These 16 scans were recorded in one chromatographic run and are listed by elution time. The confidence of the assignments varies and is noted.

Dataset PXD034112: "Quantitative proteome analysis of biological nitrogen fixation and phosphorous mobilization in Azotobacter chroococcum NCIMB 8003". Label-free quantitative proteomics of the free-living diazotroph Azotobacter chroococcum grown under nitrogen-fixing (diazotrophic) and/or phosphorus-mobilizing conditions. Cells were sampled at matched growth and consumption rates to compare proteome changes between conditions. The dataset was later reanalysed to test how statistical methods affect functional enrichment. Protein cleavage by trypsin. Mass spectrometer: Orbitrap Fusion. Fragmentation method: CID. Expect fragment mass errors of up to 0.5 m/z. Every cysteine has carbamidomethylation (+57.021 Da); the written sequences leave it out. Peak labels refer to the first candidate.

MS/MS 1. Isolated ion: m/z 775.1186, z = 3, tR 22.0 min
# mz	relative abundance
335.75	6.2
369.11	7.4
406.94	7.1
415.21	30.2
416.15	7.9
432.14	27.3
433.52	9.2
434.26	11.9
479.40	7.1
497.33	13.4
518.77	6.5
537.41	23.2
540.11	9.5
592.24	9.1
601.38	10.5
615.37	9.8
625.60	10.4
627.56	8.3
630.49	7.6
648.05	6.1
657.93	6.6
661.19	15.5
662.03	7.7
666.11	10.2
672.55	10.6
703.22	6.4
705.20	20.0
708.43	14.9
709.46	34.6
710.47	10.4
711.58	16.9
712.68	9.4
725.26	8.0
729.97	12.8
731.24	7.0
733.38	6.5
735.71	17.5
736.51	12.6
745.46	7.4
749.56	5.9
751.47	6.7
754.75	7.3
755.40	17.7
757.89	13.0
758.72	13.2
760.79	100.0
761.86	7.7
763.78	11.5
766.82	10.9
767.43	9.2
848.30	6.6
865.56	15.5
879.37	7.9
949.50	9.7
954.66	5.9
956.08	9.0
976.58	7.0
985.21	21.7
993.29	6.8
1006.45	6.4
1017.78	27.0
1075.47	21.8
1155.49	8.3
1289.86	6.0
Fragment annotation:
b9^2+: 433.52
b4-H2O or y8^2+: 434.26
b10^2+: 497.33
y18^3+: 601.38
y13^2+: 666.11
a8: 708.43
y21^3+: 709.46
y17^2+ or b9: 865.56
y20^2+: 985.21
b22^2+: 1075.47
b13: 1289.86
Likeliest peptide: TPRPAAAAEQPAKPAAPRKPAAR
Estimated confidence: 0.80
Neutral mass: 2322.334 Da

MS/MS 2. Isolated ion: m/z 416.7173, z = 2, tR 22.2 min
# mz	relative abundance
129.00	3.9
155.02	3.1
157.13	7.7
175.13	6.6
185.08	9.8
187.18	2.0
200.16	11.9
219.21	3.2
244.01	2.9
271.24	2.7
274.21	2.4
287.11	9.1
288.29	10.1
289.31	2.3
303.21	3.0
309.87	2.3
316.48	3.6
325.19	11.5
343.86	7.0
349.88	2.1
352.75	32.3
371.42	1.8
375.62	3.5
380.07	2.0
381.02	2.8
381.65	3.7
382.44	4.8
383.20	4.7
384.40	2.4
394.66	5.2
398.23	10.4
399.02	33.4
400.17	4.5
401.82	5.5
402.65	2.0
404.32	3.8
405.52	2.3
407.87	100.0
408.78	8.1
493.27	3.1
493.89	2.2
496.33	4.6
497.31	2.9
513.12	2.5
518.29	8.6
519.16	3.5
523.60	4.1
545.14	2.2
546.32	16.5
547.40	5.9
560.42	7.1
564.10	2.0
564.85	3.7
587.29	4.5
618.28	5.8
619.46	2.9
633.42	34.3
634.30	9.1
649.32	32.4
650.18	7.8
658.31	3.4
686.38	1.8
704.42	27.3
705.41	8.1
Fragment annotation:
y1-H2O: 157.13
y1: 175.13
b3: 200.16
y2-NH3: 271.24
b4: 287.11
y2: 288.29
y6^2+: 352.75
b5-H2O: 398.23
parent-H2O^2+: 407.87
y4: 546.32
y4 iso1: 547.40
y5: 633.42
y5 iso1: 634.30
b7: 658.31
y6-H2O: 686.38
y6: 704.42
y6 iso1: 705.41
Likeliest peptide: GAASEELR
Estimated confidence: 0.70
Neutral mass: 831.420 Da

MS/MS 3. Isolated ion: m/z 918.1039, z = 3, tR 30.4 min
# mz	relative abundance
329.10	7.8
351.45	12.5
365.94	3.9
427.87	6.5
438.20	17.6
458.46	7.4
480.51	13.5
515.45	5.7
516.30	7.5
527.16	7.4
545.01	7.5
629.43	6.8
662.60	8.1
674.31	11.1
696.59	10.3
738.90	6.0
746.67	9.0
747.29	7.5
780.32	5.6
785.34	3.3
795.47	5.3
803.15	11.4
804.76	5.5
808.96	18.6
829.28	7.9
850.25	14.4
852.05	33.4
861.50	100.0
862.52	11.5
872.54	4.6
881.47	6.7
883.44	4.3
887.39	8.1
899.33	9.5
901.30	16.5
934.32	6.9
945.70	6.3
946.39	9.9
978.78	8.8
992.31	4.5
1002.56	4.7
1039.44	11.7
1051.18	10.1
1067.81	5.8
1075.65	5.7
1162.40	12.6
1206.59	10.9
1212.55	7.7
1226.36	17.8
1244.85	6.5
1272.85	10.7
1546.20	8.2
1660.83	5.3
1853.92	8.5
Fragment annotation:
y3: 329.10
b7^2+ or y6^2+: 351.45
y4: 458.46
b10^2+: 516.30
b5-H2O: 527.16
b8: 829.28
y16^2+: 861.50
b23^2+: 1212.55
b12: 1244.85
Likeliest peptide: AM[Oxidation]LNVGVQMAGRLAEGDFSSEDEGPR
Estimated confidence: 0.45
Next best: AMLNVGVQM[Oxidation]AGRLAEGDFSSEDEGPR 0.20
Neutral mass: 2751.290 Da

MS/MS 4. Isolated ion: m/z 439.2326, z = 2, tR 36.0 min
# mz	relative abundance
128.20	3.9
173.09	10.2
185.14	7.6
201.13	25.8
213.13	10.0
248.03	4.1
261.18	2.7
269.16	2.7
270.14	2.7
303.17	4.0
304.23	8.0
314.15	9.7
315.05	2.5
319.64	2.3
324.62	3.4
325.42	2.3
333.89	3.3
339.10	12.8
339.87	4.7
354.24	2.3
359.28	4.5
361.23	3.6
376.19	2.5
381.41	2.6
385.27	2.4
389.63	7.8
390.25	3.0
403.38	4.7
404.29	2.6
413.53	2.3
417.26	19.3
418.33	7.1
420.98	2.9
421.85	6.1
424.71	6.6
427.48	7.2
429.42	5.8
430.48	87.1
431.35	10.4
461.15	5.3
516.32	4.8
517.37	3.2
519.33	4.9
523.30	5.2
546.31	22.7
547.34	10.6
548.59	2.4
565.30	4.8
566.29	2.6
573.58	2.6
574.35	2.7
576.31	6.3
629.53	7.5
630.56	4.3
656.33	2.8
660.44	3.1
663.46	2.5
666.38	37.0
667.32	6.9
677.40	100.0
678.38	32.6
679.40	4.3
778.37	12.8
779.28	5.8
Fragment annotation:
a2: 173.09
b2: 201.13
b3-H2O: 314.15
y5^2+: 339.10
y3: 417.26
y3 iso1: 418.33
parent-H2O^2+: 430.48
b4: 461.15
y4: 546.31
y4 iso1: 547.34
b5: 574.35
y5: 677.40
y5 iso1: 678.38
y6: 778.37
y6 iso1: 779.28
Likeliest peptide: VTMELER
Estimated confidence: 0.85
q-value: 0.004; Neutral mass: 876.451 Da

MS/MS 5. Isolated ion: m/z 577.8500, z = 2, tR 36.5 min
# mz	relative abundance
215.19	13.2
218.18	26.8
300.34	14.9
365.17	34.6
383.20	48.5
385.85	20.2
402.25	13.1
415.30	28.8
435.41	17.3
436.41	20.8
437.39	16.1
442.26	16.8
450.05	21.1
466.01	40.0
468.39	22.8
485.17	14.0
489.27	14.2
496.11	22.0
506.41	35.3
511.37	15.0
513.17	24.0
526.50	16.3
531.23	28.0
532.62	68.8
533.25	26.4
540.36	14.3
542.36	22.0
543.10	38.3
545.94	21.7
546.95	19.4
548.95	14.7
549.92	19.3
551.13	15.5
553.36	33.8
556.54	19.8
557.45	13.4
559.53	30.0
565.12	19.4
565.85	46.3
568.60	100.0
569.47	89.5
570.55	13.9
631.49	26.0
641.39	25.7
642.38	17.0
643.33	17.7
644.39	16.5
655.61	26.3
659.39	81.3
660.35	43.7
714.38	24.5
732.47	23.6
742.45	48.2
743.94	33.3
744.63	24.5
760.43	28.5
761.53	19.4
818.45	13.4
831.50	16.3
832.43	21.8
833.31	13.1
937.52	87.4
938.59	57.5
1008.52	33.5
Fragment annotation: none made
Likeliest peptide: no peptide assigned
Neutral mass: 1153.685 Da

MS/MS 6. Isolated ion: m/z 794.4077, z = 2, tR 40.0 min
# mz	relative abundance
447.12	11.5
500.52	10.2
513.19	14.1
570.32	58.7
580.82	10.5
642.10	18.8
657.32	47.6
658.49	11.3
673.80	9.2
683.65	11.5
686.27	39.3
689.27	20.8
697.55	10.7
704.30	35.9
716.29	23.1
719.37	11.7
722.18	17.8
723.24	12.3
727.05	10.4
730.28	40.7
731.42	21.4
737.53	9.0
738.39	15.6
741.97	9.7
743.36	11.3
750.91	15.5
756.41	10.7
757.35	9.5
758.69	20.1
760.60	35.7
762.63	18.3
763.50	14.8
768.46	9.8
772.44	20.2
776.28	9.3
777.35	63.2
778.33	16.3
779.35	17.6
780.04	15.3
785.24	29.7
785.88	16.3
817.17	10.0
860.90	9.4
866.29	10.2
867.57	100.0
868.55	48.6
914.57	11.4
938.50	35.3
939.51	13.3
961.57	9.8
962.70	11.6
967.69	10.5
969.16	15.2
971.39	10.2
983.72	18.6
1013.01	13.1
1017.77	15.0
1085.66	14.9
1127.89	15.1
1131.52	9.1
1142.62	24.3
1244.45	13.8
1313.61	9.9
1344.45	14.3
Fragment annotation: none made
Likeliest peptide: not identified
Neutral mass: 1586.801 Da

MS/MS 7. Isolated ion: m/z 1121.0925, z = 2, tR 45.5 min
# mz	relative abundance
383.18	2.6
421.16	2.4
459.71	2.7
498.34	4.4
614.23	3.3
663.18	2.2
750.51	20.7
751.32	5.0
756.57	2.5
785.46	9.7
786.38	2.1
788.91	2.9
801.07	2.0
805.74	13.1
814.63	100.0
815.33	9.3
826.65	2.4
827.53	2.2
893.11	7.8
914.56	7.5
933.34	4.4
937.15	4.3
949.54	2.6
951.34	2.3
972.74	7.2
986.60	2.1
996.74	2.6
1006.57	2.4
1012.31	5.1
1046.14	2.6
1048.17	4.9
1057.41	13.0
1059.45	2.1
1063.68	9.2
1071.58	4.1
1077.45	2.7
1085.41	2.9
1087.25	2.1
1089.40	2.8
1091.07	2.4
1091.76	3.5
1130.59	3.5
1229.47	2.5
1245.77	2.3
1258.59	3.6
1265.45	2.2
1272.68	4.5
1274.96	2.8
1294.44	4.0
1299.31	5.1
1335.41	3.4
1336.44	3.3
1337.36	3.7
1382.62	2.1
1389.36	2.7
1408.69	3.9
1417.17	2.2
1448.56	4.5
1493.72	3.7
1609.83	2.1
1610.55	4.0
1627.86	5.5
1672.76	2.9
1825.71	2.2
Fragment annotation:
y6-H2O: 498.34
b7: 614.23
y8: 785.46
y8 iso1: 786.38
y15-H2O^2+: 805.74
y15^2+: 814.63
y9: 914.56
y20^2+: 1057.41
y11: 1130.59
y12: 1245.77
y15-H2O: 1609.83
y15: 1627.86
Likeliest peptide: AGAVTVDPREDSEEIRLAGAGK
Estimated confidence: 0.90
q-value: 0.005; Neutral mass: 2240.170 Da

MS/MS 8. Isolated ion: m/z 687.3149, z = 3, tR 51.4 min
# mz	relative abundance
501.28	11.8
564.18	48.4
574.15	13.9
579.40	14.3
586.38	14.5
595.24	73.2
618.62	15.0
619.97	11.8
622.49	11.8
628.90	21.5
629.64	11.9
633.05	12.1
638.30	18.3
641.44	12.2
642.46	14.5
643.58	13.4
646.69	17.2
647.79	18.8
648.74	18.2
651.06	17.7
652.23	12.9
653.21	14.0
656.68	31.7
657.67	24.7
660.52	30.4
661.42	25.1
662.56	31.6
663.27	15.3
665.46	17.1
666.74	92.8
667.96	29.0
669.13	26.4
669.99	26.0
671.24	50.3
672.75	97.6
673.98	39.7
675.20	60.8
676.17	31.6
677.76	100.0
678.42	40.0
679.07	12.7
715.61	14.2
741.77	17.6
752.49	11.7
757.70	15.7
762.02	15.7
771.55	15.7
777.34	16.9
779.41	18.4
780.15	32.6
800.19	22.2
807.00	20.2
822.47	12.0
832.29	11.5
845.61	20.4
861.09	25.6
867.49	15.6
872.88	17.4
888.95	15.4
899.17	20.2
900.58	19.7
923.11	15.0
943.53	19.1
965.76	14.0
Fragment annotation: none made
Likeliest peptide: not identified
Neutral mass: 2058.923 Da

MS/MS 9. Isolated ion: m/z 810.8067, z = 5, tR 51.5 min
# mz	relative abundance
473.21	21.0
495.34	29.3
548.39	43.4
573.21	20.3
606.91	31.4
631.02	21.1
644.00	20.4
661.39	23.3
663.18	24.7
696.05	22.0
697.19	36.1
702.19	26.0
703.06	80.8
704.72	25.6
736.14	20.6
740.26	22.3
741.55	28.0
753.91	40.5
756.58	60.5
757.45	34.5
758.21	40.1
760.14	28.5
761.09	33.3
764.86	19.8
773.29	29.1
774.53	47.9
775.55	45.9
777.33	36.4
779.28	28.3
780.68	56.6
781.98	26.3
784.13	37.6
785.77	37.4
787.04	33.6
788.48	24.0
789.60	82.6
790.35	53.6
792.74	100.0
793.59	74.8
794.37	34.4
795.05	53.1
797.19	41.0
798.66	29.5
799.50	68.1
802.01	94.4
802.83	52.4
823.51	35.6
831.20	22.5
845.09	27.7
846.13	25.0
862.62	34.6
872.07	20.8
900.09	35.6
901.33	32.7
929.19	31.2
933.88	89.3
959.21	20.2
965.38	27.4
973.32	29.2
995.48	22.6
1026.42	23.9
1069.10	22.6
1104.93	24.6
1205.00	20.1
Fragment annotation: none made
Likeliest peptide: no peptide assigned
Neutral mass: 4048.997 Da

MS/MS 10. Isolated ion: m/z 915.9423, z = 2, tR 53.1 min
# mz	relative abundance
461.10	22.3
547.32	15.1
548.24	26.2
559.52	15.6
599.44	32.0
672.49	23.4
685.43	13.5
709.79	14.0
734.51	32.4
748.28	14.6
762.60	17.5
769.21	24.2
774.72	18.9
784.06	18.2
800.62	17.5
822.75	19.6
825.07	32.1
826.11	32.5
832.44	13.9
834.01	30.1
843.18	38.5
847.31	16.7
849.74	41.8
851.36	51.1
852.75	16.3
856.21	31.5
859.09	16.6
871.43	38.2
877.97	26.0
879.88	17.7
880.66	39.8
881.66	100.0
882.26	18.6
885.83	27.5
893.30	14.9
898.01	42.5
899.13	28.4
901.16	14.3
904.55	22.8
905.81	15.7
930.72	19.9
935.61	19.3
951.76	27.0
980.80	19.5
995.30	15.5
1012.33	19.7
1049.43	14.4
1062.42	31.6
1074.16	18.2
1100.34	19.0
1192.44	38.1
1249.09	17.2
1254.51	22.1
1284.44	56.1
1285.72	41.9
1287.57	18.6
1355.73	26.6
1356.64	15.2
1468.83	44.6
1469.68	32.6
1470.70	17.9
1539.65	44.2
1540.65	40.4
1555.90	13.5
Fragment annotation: none made
Likeliest peptide: unknown
Neutral mass: 1829.870 Da

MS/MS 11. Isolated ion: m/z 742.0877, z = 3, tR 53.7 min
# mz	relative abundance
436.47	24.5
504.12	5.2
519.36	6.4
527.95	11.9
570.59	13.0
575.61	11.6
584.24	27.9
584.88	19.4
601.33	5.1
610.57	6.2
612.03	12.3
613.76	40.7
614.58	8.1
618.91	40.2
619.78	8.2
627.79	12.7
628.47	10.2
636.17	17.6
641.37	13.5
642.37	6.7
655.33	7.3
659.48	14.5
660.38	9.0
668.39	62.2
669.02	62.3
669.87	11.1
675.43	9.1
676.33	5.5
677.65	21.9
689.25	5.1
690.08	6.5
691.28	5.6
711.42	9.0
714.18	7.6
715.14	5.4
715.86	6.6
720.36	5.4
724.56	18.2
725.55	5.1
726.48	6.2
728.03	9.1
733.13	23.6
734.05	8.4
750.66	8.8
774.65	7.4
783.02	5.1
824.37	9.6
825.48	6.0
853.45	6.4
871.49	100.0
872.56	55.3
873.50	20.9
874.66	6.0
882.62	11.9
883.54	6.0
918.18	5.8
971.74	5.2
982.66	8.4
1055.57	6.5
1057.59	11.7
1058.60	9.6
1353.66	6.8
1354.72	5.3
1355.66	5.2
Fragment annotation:
y9^2+: 436.47
b11^2+: 527.95
b12^2+: 584.24
y6-NH3: 601.33
b13-H2O^2+: 618.91
b13^2+: 627.79
b14-H2O^2+: 668.39
y7: 675.43
b14^2+: 677.65
y9-H2O: 853.45
y9: 871.49
y9 iso1: 872.56
y11: 1057.59
y11 iso1: 1058.60
b14: 1353.66
b14 iso1: 1354.72
Likeliest peptide: RGLNVNNTGAGISVPVGTATLGR
Estimated confidence: 0.90
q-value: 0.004; Neutral mass: 2223.241 Da

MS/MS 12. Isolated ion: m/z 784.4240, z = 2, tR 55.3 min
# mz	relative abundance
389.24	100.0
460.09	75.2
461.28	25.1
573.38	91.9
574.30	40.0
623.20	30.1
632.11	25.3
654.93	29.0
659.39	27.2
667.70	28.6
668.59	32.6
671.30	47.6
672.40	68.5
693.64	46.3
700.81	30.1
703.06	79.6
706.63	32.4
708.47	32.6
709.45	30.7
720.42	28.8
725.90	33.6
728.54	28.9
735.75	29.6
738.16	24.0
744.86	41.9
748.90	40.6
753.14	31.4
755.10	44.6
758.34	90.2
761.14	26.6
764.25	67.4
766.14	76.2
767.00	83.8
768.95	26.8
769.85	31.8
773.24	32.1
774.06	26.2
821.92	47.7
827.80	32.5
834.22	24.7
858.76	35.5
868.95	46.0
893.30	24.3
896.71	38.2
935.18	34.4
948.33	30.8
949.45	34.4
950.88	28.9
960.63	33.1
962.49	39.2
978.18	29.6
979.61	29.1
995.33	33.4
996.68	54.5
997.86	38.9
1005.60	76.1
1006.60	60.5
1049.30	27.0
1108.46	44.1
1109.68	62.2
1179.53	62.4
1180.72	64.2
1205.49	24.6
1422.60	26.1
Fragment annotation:
y3: 389.24
y5: 573.38
y5 iso1: 574.30
y12^2+: 667.70
y6: 672.40
y13^2+: 748.90
y9: 1005.60
y9 iso1: 1006.60
b11: 1179.53
Likeliest peptide: AYQAEGYLVLANQK
Estimated confidence: 0.85
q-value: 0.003; Neutral mass: 1566.833 Da

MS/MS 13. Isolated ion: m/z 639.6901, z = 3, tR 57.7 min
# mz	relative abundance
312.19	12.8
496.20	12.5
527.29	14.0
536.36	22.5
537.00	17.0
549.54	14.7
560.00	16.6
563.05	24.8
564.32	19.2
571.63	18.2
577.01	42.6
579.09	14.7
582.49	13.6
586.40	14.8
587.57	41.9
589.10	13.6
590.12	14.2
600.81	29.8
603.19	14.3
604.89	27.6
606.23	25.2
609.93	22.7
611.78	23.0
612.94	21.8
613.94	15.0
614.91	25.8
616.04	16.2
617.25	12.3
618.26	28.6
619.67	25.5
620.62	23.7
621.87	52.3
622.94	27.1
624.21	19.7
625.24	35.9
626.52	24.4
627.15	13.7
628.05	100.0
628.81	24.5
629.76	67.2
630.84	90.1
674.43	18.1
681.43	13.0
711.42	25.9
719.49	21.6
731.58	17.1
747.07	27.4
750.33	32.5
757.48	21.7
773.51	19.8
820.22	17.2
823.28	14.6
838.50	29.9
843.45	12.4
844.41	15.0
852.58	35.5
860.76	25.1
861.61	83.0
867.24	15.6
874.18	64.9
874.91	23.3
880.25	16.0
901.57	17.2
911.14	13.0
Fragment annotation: none made
Likeliest peptide: no reliable match
Neutral mass: 1916.048 Da

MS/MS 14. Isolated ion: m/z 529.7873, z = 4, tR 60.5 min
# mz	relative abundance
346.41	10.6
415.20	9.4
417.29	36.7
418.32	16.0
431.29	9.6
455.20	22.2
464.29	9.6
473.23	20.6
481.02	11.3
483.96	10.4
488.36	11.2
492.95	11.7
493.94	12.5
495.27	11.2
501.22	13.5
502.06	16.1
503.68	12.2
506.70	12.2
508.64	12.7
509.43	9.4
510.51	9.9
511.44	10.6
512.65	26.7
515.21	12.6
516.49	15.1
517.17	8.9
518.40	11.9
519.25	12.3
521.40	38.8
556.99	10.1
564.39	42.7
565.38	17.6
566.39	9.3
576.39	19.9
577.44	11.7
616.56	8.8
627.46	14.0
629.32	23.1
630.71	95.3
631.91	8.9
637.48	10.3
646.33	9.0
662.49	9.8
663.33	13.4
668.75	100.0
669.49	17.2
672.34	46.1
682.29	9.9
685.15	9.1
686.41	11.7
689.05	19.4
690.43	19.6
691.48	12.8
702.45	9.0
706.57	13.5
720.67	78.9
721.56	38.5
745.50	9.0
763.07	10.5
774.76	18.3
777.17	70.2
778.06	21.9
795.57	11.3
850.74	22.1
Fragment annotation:
y3: 346.41
y4: 417.29
y5: 564.39
y5 iso1: 565.38
b10^2+: 627.46
y16^3+: 630.71
y17^3+: 668.75
b12^2+: 720.67
b13^2+: 777.17
Likeliest peptide: INYHAFEQHLDALFAAKK
Estimated confidence: 0.75
Neutral mass: 2115.120 Da

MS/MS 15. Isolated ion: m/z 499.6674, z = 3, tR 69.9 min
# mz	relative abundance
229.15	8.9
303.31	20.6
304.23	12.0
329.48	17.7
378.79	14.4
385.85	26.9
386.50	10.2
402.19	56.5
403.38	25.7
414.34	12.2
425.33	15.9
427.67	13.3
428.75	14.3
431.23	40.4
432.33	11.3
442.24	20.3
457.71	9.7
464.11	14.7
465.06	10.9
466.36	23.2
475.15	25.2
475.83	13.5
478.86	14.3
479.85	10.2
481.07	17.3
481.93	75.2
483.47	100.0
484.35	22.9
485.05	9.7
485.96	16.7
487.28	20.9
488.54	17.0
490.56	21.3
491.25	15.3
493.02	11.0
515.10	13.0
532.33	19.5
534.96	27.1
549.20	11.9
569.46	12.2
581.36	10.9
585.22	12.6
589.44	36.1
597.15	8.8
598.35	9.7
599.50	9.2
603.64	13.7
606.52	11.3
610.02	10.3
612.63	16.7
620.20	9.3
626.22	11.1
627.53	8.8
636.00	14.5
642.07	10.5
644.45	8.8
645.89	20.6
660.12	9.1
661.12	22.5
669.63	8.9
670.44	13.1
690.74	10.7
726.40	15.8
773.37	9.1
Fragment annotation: none made
Likeliest peptide: not identified
Neutral mass: 1495.980 Da

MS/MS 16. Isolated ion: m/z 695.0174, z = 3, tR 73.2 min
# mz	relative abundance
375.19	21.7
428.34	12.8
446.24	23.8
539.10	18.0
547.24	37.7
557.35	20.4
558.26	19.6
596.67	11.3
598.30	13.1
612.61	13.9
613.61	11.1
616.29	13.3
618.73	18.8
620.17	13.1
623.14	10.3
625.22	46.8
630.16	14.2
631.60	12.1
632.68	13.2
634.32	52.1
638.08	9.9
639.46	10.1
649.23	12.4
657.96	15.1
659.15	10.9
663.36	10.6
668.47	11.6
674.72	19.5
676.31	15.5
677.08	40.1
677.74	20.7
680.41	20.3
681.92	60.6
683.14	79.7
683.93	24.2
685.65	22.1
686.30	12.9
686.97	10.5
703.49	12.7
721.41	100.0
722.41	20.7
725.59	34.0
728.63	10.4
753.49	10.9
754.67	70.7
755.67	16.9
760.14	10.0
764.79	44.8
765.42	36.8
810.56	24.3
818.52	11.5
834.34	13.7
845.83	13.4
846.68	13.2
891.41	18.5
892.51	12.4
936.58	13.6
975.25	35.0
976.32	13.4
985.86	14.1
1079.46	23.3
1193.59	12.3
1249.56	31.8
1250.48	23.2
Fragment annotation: none made
Likeliest peptide: none found
Neutral mass: 2082.030 Da